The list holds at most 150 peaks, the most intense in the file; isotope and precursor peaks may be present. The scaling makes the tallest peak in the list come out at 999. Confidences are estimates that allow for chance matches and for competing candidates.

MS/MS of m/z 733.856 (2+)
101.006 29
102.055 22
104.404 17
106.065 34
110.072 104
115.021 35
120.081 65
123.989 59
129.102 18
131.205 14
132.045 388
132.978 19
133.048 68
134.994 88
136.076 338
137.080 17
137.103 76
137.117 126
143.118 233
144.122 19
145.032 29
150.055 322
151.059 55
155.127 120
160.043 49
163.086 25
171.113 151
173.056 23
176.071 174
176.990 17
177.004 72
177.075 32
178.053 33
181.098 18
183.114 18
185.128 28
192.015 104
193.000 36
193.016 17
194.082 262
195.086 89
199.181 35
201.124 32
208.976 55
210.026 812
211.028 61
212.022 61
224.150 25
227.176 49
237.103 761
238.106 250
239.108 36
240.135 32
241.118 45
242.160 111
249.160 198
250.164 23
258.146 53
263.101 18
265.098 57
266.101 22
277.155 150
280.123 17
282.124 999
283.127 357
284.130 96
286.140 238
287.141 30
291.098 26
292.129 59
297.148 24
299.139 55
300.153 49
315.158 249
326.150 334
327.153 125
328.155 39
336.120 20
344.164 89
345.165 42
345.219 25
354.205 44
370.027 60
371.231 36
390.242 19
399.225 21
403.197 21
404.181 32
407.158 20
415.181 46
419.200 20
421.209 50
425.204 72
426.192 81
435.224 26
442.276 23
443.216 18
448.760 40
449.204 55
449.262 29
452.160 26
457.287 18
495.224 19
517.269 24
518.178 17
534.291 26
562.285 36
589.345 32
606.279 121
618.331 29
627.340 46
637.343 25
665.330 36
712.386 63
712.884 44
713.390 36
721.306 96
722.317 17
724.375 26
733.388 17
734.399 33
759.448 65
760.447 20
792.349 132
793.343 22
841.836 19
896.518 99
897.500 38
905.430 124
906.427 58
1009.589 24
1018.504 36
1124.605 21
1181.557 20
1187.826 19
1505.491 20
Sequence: GDIYLLADYQC(cam)K(+8)
How sure: 99%
Mods: carbamidomethylation on C11 and a heavy SILAC label on K12 | Theoretical neutral mass: 1465.7003 Da | Intensity explained: 19% | Bonds covered: 10 of 11 | Precursor neutral mass: 1465.697 Da
Assignments:
- immonium Y, 136.076
- y2, 315.158
- b3, 286.140
- y6, 792.349
- y1-H2O, 137.117
- y7, 905.430
- y4, 606.279
- y1, 155.127
- y5, 721.306
- y3-NH3, 426.192
- y3-H2O, 425.204
- y7 M+1, 906.427
- b4, 449.204
- a3, 258.146
- a4, 421.209
- b5, 562.285
- y8, 1018.504
- b3 M+1, 287.141
- a5, 534.291
- y2-H2O, 297.148
- b2, 173.056
- y3, 443.216
- immonium Y M+1, 137.080

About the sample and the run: Material from Homo sapiens was analysed. The sample: strain: HEK293; material: cells; extract: streptavidin pulldown; silac mix: light naive cells vs heavy SBP-tagged eIF4A1-expressing cells. enzyme=trypsin. Instrument for these spectra: Q Exactive.